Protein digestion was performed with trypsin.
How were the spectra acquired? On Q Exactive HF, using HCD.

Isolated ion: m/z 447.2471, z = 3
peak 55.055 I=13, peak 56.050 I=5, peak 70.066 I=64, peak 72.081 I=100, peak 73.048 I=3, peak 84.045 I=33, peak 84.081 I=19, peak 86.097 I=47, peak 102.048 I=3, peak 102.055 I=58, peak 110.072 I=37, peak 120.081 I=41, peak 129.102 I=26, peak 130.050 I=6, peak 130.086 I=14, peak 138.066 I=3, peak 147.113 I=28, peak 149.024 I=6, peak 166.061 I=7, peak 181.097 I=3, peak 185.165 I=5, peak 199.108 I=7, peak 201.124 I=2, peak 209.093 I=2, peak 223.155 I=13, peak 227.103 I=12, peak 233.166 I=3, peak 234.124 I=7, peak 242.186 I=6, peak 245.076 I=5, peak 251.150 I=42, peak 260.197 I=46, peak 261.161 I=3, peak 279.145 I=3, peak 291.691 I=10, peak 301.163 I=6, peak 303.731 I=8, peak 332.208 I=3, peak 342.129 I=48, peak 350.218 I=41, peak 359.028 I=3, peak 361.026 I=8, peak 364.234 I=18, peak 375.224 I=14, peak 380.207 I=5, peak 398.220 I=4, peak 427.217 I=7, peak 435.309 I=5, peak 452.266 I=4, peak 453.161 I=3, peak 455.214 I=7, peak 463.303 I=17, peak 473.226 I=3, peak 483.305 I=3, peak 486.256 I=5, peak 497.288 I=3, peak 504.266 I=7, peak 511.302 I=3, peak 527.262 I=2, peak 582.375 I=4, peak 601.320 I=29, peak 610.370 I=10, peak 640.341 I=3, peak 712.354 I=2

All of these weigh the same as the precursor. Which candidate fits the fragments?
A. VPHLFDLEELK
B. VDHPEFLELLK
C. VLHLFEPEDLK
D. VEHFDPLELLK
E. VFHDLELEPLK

C fits best. Totals of matched b and y ions: 2 for A, 2 for B, 9 for C, 2 for D and 2 for E.

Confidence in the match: near certain, 99%
Peak assignments:
  70.066 immonium P
  72.081 immonium V
  84.045 immonium E-H2O
  84.081 immonium K-NH3
  86.097 immonium L/I
  102.055 immonium E
  110.072 immonium H
  120.081 immonium F
  129.102 y1-H2O
  130.086 y1-NH3
  147.113 y1
  185.165 a2
  199.108 EP-CO internal
  209.093 EP-H2O internal
  223.155 LH-CO internal
  227.103 EP internal
  233.166 LF-CO internal
  242.186 y2-H2O
  245.076 ED internal
  251.150 LH internal
  260.197 y2
  261.161 LF internal
  301.163 y5 2+
  332.208 b3-H2O
  342.129 PED internal
  350.218 b3
  364.234 LHL internal
  375.224 y3
  398.220 HLF internal
  435.309 a4
  455.214 PEDL internal
  463.303 b4
  486.256 y4-H2O
  504.266 y4
  511.302 LHLF internal
  527.262 HLFE internal
  582.375 a5
  601.320 y5
  610.370 b5
  712.354 y6-H2O